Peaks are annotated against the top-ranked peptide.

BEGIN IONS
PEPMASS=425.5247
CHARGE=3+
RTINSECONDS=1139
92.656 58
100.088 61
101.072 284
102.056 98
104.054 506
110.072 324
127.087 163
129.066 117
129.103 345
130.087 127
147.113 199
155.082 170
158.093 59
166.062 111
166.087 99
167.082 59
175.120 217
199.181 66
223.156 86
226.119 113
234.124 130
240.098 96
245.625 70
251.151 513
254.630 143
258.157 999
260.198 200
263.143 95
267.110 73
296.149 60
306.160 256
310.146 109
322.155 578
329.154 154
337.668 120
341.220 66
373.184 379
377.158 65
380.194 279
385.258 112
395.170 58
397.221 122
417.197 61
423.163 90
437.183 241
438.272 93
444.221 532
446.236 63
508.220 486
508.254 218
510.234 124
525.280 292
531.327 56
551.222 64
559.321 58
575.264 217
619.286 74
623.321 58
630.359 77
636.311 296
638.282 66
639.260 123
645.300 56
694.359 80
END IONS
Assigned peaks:
y(1) +R 175.120
y(2) +M[+15.9949] 322.155
y(3) +D 437.183
y(4) +A 508.220
y(5) +M 639.260
b(2) +LH 251.151
b(3) +E 380.194
b(4) +Q 508.254
b(4)²⁺ 254.630
b(5) +Q 636.311
y(1)-NH3 158.093
y(2)-CH4SO 258.157
y(3)-CH4SO 373.184
y(4)-CH4SO 444.221
y(5)-CH4SO 575.264
b(4)-H2O²⁺ 245.625
b(5)-NH3 619.286
b(5)-NH3²⁺ 310.146
a(2) 223.156
int. HEQ-H2O 377.158
int. HEQ 395.170
imm(Q) 101.072
imm(E) 102.056
imm(M) 104.054
imm(H) 110.072
Rank 1: LHEQQMADM[+15.9949]R - 99%
Molecular formula: C50H83N17O18S2; Calculated mass: 1273.5543 Da; Intensity explained: 61%; Bond coverage: 8 of 9; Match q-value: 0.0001; Protein: Myosin-9 (MYH9, A0A671YDP7); Protein positions: 1208-1217; Taxon: Sparus aurata

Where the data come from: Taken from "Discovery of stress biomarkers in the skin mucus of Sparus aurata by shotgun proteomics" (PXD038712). Sample source (organism): Sparus aurata. Recorded for this sample: material: skin mucus; treatment: hypoxia. Digested with trypsin. Mass spectrometer used: Q Exactive.